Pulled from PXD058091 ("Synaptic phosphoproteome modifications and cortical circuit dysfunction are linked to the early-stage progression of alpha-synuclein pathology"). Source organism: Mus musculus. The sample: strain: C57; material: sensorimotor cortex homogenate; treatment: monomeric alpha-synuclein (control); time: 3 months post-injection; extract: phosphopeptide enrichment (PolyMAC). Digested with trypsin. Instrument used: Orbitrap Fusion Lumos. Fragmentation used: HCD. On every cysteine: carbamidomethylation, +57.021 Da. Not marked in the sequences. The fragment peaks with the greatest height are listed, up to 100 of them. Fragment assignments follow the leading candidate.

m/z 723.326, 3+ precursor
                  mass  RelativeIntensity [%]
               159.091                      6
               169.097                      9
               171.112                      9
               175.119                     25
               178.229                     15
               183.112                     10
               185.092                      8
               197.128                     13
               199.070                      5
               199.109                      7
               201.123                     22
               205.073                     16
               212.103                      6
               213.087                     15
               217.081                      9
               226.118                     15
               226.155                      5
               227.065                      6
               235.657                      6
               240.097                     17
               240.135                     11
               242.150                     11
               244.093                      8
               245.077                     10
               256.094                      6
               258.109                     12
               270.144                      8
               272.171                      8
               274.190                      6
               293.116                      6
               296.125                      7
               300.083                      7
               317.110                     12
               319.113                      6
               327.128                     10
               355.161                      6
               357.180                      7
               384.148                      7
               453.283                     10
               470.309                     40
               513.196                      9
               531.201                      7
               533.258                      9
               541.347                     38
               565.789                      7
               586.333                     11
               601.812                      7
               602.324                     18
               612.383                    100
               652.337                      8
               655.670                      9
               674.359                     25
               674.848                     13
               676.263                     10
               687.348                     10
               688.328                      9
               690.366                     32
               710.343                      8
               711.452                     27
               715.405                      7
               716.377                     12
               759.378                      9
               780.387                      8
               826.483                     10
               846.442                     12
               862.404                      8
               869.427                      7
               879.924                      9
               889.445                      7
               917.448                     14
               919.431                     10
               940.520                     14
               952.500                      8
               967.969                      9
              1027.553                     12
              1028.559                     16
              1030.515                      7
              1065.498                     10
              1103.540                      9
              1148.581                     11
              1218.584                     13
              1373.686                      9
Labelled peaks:
- y1 +R, 175.12
- y2 +V, 274.19
- y4 +PV, 470.31
- y4²⁺, 235.66
- y5 +A, 541.35
- y6 +A, 612.38
- y7 +V, 711.45
- y8 +D, 826.48
- y9 +N, 940.52
- y10 +S, 1027.55
- b2 +EQ, 258.11
- b5 +SGE, 531.20
- y4-NH3, 453.28
- b2-H2O, 240.10
- b3-H2O, 327.13
- b4-H2O, 384.15
- b5-H2O, 513.20
- b6-H2O, 676.26
- AAP internal, 240.14
- VAA internal, 242.15
- SND internal, 317.11
- DVAA internal, 357.18
- y10+i, 1028.56
Sequences that fit:
#1 EQSGEYECSASNDVAAPVVR (99%)
Monoisotopic mass: 2166.9488 Da | Explained intensity: 41% | Bonds covered: 11 of 19 | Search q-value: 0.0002 | Protein match: Neurotrimin (Ntm, Q99PJ0) | Order not shown by the fragments: E1-Q2, S3-E5, Y6-A10, P17-V18
Probable co-eluting peptide: TPALSPQRPLTTQQPQSGTLKEPDSSK (4+, m/z 723.88): b2 199.11, b3 270.14, y5 533.26, y11 1148.58, y13 1373.69